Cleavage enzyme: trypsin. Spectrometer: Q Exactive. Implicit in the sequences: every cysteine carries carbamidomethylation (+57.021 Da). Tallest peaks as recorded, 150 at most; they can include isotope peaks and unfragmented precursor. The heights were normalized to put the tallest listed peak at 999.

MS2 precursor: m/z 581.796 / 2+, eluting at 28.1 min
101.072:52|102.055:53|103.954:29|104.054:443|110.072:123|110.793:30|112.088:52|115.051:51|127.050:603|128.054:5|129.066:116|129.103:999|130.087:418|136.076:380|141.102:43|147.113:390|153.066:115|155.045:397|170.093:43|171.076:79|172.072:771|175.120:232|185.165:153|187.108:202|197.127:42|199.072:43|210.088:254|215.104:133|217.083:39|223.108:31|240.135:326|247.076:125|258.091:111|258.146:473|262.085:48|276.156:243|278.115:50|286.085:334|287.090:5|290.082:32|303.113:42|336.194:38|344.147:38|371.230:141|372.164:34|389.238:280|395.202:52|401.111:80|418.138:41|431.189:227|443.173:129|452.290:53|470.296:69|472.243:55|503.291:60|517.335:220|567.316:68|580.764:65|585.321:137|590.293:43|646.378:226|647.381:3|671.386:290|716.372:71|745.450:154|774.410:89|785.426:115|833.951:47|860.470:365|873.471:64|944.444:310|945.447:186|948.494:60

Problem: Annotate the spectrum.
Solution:
102.055 imm E
104.054 imm M
129.103 y1-H2O
130.087 y1-NH3
147.113 y1
155.045 b2-NH3
172.072 b2
187.108 int(DV-CO)
215.104 int(DV)
247.076 int(MD)
258.146 y2-H2O
276.156 y2
286.085 b3-NH3
287.090 b3-NH3+i
303.113 b3
344.147 int(DVE)
371.230 y3-H2O
389.238 y3
401.111 b4-NH3
418.138 b4
470.296 int(VEKL)
472.243 int(DVEK)
517.335 y4
646.378 y5
647.381 y5+i
745.450 y6
860.470 y7

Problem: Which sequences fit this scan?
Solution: GNMDVEKLEK, 0.99

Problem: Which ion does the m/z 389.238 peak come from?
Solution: For m/z 389.238, the assignment is y3: the last 3 residues (LEK), charge 1+.